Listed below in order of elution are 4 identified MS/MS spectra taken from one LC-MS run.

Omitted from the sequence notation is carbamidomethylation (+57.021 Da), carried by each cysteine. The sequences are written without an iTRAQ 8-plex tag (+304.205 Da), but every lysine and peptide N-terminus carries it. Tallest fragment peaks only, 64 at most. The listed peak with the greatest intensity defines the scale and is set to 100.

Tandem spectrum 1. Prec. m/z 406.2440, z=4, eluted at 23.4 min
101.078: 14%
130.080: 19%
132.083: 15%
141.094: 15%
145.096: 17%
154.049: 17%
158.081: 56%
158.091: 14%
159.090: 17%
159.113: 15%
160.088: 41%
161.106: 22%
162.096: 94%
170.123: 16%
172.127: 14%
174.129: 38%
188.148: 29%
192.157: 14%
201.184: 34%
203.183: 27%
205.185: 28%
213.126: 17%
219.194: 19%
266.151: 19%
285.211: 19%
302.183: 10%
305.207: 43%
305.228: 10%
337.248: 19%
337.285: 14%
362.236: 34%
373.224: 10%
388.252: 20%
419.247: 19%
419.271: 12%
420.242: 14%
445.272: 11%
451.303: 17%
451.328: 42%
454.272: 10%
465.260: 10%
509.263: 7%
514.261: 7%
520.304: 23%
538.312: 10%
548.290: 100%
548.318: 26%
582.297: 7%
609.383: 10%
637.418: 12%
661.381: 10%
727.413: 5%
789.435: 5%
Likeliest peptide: GGEIQPVSVK
Assignment confidence: good
Could also be: nothing close
Calculated mass: 1620.9660 Da
Assignments: 548.290 = b3; 362.236 = b1; 520.304 = a3; 637.418 = y3; 661.381 = b4; 789.435 = b5

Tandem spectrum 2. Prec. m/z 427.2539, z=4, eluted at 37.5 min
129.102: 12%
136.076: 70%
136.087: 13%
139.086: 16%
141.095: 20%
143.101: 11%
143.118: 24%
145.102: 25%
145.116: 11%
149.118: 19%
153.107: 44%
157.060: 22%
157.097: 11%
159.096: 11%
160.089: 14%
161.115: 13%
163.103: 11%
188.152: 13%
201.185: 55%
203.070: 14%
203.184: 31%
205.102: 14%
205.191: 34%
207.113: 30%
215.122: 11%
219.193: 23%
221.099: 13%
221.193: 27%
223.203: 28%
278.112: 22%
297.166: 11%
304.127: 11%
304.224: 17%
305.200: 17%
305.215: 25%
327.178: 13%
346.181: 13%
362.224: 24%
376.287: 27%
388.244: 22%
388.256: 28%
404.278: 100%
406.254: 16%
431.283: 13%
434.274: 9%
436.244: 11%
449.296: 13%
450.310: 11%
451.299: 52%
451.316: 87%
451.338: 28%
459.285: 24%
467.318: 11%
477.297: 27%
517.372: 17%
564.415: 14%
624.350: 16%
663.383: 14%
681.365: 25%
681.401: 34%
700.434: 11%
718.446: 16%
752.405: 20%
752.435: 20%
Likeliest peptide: TAFGAYGGLLK
Assignment confidence: good
Could also be: nothing close
Calculated mass: 1705.0024 Da | Organism: Felis catus
Assignments: 451.316 = y1; 136.076 = Y immonium; 681.401 = b4; 477.297 = b2; 459.285 = b2-18; 278.112 = YGG internal; 752.435 = b5; 406.254 = b1; 663.383 = b4-18; 449.296 = a2

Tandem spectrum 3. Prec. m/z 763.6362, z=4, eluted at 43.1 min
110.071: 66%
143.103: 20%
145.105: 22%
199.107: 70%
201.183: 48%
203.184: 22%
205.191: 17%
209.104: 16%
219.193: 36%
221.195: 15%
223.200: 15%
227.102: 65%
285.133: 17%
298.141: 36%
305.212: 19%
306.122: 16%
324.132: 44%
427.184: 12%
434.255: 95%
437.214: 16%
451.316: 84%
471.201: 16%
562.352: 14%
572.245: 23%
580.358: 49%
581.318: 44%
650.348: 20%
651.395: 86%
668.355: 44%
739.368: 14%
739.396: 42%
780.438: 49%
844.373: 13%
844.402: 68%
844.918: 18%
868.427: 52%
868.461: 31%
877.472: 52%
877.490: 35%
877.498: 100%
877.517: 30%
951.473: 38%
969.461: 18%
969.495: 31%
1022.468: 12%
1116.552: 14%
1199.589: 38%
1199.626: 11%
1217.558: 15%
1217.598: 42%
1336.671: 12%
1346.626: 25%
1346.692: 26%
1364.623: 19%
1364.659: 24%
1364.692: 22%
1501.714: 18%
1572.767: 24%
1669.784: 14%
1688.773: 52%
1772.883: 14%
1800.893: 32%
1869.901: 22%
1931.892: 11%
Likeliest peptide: EFSAETFTFHADLCTLPEAEK
Assignment confidence: firm
Could also be: nothing close
Calculated mass: 3050.5157 Da | Organism: Felis catus
Assignments: 434.255 = b1; 651.395 = y3; 451.316 = y1; 199.107 = PE-28 internal; 844.402 = b12^2+; 110.071 = H immonium; 227.102 = PE internal; 868.427 = b5; 780.438 = y4; 580.358 = y2; 324.132 = HAD internal; 668.355 = b3; 581.318 = b2; 1217.598 = b8; 739.396 = b4; 1199.589 = b8-18; 951.473 = b6-18; 298.141 = PEA internal; 877.490 = y5; 1800.893 = b13; 969.495 = b6; 1572.767 = b11; 1364.659 = b9; 650.348 = b3-18; 305.212 = intact tag; 1501.714 = b10; 285.133 = FH internal; 209.104 = HA internal; 437.214 = HADL internal; 471.201 = FHAD internal; 562.352 = y2-18; 1116.552 = b7; 1669.784 = b12-18; 1772.883 = a13; 1022.468 = b15-18^2+; 1336.671 = a9; 427.184 = PEAE internal

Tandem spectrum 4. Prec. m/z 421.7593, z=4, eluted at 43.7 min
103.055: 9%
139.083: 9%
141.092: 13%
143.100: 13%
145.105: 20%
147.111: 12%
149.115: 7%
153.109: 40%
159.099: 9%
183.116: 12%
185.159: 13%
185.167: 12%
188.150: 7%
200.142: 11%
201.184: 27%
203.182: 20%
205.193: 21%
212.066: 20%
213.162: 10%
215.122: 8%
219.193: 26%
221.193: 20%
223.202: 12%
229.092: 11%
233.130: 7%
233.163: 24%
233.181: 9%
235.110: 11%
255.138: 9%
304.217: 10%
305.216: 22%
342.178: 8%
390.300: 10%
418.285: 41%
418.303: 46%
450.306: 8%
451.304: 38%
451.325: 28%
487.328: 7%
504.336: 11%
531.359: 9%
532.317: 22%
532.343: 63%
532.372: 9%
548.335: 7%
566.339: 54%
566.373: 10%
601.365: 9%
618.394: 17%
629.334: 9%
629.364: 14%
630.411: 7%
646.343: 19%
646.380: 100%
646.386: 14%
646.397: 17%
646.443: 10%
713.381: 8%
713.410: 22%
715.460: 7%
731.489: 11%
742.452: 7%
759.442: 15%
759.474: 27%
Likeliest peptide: LNNLVLFDK
Assignment confidence: firm
Could also be: nothing close
Calculated mass: 1683.0181 Da
Assignments: 646.380 = b3; 532.343 = b2; 566.339 = y2; 418.303 = b1; 451.325 = y1; 759.474 = b4; 305.216 = intact tag; 713.410 = y3; 618.394 = a3; 629.364 = b3-17; 504.336 = a2; 390.300 = a1; 342.178 = NNL internal; 548.335 = y2-18; 742.452 = b4-17

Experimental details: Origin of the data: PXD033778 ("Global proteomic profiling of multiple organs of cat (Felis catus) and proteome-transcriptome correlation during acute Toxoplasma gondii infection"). The material is from Felis catus. Experimental condition: time: 7 days post-infection. The digesting enzyme was trypsin. Which instrument? TripleTOF 5600.